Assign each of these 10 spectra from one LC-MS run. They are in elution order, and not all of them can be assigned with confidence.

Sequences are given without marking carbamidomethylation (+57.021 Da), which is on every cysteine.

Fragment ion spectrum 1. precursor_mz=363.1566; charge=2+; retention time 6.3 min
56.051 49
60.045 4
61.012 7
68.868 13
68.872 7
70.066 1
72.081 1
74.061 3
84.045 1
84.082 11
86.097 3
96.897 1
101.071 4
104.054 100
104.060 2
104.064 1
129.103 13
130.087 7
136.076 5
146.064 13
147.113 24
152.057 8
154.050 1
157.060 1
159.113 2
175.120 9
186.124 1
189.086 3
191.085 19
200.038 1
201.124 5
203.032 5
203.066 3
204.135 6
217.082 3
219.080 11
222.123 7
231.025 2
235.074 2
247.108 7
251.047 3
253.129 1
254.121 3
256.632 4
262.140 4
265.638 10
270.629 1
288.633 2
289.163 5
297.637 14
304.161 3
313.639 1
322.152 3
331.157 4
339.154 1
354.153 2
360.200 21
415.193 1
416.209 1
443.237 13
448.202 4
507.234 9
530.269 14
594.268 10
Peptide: unassigned

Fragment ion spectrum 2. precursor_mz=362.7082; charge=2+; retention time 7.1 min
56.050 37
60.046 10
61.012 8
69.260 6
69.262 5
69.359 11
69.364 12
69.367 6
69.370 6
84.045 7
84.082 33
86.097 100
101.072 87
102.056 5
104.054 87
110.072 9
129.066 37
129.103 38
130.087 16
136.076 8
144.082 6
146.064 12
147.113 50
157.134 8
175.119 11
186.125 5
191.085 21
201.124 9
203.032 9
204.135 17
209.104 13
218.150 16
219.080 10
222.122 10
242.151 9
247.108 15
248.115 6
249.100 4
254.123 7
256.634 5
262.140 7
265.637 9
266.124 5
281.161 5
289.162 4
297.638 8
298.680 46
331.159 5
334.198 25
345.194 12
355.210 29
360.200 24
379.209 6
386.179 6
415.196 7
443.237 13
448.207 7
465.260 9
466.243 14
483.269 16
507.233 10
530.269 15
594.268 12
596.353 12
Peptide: GALQHAK
Est. probability: 95%
Matched intensity: 54%
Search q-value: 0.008
What each peak is: imm Q-NH3 84.045, imm K-NH3 84.082, imm L/I 86.097, a_2 101.072, imm H 110.072, b_2 129.066, y_1-H2O 129.103, y_1-NH3 130.087, y_1 147.113, y_2-NH3 201.124, int. HA 209.104, y_2 218.150, b_3 242.151, int. QH 266.124, y_5++ 298.680, y_6++ 334.198, y_3 355.210, int. LQH 379.209, y_4-H2O 465.260, y_4-NH3 466.243, y_4 483.269, y_5 596.353

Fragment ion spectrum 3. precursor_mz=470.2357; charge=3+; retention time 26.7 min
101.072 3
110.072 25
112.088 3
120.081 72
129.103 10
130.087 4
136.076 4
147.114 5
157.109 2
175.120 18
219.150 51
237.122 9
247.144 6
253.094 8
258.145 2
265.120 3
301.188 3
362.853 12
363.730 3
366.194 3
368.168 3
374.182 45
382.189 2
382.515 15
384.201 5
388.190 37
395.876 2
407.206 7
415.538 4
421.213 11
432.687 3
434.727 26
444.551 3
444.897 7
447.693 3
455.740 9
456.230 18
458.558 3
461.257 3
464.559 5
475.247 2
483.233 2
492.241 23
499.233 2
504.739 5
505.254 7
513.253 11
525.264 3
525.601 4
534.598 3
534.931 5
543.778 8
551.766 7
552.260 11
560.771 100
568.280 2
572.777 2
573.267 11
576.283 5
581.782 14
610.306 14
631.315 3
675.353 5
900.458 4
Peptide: unknown

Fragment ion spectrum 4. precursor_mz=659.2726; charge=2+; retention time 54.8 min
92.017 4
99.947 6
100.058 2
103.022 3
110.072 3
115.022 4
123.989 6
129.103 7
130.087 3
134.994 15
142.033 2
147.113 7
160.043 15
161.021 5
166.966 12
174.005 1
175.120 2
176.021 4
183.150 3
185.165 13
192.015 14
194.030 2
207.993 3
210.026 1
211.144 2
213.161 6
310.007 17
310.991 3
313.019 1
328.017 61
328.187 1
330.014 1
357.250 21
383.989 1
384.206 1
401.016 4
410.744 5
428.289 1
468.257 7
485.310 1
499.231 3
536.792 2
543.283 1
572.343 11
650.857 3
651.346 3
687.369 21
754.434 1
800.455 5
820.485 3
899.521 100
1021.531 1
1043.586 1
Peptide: unidentified

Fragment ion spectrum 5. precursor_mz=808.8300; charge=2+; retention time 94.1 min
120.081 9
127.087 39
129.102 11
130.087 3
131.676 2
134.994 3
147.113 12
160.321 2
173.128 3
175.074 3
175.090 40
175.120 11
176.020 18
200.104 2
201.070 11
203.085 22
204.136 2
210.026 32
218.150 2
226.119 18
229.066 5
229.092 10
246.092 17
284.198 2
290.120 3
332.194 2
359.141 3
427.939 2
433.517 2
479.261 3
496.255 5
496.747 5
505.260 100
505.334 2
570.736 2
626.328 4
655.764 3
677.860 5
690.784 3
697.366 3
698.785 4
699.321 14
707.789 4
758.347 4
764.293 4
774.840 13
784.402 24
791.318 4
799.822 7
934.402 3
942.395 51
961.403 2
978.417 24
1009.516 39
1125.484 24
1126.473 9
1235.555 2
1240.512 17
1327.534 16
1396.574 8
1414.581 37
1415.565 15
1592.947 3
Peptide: unassigned

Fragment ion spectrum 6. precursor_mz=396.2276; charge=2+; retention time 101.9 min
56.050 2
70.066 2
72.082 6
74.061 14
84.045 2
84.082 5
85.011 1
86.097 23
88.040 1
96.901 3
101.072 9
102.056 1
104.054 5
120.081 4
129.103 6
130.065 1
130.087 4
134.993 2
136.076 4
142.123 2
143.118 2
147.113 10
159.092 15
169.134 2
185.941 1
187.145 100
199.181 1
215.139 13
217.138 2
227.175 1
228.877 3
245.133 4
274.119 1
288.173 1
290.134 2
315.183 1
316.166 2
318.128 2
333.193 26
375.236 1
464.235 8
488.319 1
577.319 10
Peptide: no reliable match

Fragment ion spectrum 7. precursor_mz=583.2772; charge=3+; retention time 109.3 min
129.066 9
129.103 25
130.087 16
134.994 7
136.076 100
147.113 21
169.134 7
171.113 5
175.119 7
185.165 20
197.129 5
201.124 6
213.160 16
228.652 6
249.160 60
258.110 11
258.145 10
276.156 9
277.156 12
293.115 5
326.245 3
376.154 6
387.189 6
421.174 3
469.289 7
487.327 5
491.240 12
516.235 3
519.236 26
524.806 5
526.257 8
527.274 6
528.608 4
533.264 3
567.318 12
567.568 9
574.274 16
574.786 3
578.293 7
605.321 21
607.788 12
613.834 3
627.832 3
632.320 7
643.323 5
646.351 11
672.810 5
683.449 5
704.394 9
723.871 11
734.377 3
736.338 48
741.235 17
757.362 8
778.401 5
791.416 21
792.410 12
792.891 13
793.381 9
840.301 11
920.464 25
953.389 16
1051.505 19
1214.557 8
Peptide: unknown

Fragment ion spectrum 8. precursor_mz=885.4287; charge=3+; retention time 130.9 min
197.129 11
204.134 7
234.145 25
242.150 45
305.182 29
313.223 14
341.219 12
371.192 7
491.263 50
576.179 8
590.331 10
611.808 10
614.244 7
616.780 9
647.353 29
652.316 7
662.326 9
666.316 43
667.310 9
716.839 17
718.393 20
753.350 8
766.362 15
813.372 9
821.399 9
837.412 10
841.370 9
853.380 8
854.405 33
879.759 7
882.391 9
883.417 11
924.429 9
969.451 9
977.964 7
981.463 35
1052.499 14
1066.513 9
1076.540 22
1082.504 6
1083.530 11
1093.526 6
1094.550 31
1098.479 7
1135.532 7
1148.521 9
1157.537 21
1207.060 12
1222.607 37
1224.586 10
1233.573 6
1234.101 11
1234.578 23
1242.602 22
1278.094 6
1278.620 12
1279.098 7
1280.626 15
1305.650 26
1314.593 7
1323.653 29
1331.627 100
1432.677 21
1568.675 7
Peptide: unidentified

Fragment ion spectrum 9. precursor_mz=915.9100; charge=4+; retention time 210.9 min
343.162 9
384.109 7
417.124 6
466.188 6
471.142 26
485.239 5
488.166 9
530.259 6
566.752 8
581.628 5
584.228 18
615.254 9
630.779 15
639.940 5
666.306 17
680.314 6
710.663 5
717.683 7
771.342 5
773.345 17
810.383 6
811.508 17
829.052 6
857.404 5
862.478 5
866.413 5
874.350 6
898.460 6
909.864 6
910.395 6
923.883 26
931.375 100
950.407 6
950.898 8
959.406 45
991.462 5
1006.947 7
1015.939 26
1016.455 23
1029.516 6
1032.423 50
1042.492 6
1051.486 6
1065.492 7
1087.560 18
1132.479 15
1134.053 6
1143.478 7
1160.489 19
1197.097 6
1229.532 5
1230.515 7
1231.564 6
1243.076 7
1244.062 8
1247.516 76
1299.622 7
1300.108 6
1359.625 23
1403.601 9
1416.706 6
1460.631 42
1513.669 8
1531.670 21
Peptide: none found

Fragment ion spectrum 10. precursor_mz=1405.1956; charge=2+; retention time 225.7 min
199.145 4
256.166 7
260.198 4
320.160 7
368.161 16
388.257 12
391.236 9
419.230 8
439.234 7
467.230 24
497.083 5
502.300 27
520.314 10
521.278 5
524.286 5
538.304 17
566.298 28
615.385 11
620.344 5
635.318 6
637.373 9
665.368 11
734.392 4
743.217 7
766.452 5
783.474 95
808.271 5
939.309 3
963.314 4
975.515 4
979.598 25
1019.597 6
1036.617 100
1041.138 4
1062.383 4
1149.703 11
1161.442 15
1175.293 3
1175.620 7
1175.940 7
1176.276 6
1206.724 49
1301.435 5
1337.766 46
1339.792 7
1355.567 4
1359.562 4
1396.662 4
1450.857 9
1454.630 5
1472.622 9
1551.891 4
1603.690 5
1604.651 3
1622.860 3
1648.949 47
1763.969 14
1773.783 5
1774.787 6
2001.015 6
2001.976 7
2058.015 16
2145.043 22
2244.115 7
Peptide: unknown

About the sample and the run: Derived from Mus musculus. Sample conditions: material: primary hepatocytes; genotype: liver-specific Cluh knockout. Proteins were cut into peptides with trypsin. Instrument and fragmentation method: Q Exactive, HCD.